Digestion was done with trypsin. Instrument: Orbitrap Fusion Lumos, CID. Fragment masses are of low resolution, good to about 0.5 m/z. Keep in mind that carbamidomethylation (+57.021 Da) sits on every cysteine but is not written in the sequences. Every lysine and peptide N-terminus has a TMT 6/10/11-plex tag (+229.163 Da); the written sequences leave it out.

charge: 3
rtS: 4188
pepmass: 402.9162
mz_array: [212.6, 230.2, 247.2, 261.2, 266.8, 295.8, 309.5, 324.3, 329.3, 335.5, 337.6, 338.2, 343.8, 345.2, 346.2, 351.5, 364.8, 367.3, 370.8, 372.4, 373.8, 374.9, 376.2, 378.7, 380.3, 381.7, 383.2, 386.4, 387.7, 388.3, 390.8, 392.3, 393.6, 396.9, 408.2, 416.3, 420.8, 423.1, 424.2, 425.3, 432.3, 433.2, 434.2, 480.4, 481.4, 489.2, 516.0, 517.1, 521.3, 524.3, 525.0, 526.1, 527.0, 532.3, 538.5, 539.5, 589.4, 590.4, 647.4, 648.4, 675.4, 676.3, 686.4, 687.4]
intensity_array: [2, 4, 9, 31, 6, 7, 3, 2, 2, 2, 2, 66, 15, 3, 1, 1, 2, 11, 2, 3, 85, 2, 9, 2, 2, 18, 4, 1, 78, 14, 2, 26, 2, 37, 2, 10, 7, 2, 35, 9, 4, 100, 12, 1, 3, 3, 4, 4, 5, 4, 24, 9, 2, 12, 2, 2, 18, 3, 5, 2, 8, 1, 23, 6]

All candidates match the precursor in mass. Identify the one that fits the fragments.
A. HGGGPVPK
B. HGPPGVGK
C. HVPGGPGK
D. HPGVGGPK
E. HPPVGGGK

Answer: B, HGPPGVGK.

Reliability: almost certain
Assigned peaks:
b3++ 261.2
b5++ 338.2
y5++ 343.8
b1 367.3
y1 376.2
b6++ 387.7
y6++ 392.3
prec-H2O+++ 396.9
b7++ or y2-NH3 416.3
y7++ 420.8
b2 424.2
b2 iso1 425.3
y2 433.2
y2 iso1 434.2
b3 521.3
y3 532.3
y4 589.4
y4 iso1 590.4
b5 675.4
b5 iso1 676.3
y5 686.4
y5 iso1 687.4